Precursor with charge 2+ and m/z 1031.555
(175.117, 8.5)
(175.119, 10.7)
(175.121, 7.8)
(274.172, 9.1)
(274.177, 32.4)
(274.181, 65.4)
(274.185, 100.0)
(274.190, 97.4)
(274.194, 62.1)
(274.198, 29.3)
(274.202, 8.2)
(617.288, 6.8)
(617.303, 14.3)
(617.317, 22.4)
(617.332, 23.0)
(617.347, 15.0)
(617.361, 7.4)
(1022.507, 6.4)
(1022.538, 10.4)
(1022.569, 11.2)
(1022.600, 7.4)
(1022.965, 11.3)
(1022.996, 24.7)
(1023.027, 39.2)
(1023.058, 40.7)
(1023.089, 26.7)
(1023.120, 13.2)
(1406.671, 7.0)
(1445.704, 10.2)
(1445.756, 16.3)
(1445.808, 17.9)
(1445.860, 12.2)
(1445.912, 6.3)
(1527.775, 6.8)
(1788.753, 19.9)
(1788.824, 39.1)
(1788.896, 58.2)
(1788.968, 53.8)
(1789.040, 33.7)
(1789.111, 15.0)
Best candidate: RIKHPSEIVNVGDEVDVR (prob. 60%)
Fragment assignments: 175.119: y1 | 274.185: y2 | 617.332: y5 | 1022.538: p-H2O^2 | 1023.058: p-NH3^2 | 1445.808: b13 | 1527.775: y14 | 1788.896: b16

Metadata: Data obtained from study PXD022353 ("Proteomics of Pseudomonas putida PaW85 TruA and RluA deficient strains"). The sample material stems from Pseudomonas putida KT2440. Conditions of this sample: strain: PaW85 (KT2440 isogenic); material: whole cells; genotype: rluA deletion; medium: M9 glucose + casamino acids; time: mid-log phase. The digest was prepared with trypsin. Recorded on LTQ Orbitrap XL.